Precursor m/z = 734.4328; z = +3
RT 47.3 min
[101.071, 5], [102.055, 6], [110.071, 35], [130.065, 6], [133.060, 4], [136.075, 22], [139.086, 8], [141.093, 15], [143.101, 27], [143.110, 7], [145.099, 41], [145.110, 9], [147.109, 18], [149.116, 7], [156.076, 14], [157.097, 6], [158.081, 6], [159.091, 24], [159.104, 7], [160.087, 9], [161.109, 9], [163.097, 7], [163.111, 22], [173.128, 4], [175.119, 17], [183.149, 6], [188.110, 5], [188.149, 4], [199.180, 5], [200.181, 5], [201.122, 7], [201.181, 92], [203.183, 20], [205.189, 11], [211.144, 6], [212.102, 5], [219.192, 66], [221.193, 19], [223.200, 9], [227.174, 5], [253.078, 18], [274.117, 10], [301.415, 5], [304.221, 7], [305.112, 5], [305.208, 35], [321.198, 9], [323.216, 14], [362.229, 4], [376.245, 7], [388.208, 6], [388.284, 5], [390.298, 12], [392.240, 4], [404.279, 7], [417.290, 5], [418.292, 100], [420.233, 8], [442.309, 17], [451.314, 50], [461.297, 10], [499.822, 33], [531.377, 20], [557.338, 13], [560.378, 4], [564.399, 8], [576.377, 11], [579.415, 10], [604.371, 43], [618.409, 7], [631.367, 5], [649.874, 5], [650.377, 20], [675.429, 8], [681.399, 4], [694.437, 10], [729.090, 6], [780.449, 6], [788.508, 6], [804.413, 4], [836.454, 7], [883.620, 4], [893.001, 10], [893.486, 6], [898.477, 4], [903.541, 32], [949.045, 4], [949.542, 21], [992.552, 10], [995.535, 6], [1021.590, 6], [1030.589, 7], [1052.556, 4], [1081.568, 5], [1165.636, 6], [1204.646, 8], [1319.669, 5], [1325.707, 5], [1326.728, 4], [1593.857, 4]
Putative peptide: (+304.21)-LLSGLDWNDK(+304.21)K(+304.21)
Confidence: probable
Modified residues: an iTRAQ 8-plex tag on the N-terminus, an iTRAQ 8-plex tag on K10 and an iTRAQ 8-plex tag on K11
Chemical formula: C79[13C]21H165N24[15N]3O27
Bonds covered: 9 of 10
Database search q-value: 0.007
Peak assignments:
451.314 → y1
883.620 → y2
442.309 → y2^2+
499.822 → y3^2+
418.292 → b1
531.377 → b2
618.409 → b3
675.429 → b4
788.508 → b5
903.541 → b6
390.298 → a1
159.091 → imm. W
305.208 → whole tag

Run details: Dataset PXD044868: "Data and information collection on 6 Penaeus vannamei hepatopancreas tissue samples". Sample organism: Penaeus vannamei. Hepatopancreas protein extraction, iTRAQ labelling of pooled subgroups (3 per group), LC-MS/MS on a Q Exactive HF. Sample details: material: hepatopancreas; treatment: white spot syndrome virus infection; time: 12 h post infection. Proteins were subjected to digestion with trypsin. Spectrometer: Q Exactive HF.